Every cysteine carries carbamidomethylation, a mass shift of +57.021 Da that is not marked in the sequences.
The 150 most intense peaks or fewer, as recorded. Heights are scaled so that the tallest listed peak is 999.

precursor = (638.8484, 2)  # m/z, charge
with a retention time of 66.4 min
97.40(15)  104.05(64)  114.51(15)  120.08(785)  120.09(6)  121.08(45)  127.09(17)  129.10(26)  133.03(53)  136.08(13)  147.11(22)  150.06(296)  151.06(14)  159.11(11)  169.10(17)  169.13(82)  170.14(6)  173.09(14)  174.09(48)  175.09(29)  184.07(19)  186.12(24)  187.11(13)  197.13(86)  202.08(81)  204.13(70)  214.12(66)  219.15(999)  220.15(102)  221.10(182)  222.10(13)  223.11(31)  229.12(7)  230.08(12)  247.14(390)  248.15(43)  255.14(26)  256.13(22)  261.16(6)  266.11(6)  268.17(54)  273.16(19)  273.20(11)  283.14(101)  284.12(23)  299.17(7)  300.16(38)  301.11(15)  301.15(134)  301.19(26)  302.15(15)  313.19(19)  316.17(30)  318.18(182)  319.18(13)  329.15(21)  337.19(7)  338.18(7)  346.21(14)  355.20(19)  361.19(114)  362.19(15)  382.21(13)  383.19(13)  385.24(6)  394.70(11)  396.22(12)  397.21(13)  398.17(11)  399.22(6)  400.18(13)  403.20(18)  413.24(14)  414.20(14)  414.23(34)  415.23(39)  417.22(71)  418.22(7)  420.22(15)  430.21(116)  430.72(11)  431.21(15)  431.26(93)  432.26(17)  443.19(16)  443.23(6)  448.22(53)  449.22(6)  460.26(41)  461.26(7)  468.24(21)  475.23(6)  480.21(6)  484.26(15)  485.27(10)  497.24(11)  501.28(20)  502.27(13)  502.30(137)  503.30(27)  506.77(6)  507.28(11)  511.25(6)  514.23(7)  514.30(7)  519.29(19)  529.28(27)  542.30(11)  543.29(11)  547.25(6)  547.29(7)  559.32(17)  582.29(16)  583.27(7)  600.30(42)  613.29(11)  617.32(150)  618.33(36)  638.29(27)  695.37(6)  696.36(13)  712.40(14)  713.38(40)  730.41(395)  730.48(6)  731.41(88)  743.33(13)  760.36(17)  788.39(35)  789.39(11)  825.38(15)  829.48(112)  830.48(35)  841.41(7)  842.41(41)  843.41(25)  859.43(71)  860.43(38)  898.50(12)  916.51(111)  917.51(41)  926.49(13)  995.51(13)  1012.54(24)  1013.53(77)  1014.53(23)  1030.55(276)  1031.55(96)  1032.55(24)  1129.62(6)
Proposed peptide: FVNSVLDALNGK
ID confidence: firm
PTMs: none
Backbone bonds with an ion: 11 of 11
Protein: Malate dehydrogenase (PLOB_00047533, A0ABN8PVY9)
Order taken from the database: none
Labelled peaks: imm(F) 120.08; imm(F) iso1 121.08; y1-H2O 129.10; y1 147.11; int. NS-CO 174.09; int. NS-H2O 184.07; y2-H2O 186.12; y2-NH3 187.11; int. NS 202.08; y2 204.13; int. VN 214.12; a2 219.15; a2 iso1 220.15; int. LD 229.12; b2 247.14; b2 iso1 248.15; int. ALN 299.17; int. LDA 300.16; y3-NH3 301.15; y3-NH3 iso1 302.15; y3 318.18; y3 iso1 319.18; b3 361.19; b3 iso1 362.19; int. VLDA 399.22; int. LDAL 413.24; int. DALN 414.20; y4-NH3 414.23; a4 420.22; b4-H2O 430.21; b4-H2O iso1 431.21; y4 431.26; y4 iso1 432.26; b4 448.22; b4 iso1 449.22; y5-NH3 485.27; y5 502.30; y5 iso1 503.30; y10-H2O++ 506.77; a5 519.29; b5-H2O 529.28; b5 547.29; y6-NH3 600.30; y6 617.32; y6 iso1 618.33; y7-H2O 712.40; y7-NH3 713.38; y7 730.41; y7 iso1 731.41; y8 829.48; y8 iso1 830.48; y9-H2O 898.50; y9 916.51; y9 iso1 917.51; y10-H2O 1012.54; y10-NH3 1013.53; y10-NH3 iso1 1014.53; y10 1030.55; y10 iso1 1031.55; y10 iso2 1032.55; y11 1129.62

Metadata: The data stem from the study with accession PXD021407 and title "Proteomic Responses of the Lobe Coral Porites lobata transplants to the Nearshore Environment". In terms of species, the sample is from Porites lobata. Recorded for this sample: material: coral fragment; extract: host S9 post-mitochondrial protein fraction, tryptic digest. Cleavage enzyme: trypsin. Acquisition details: instrument Q Exactive, fragmentation HCD.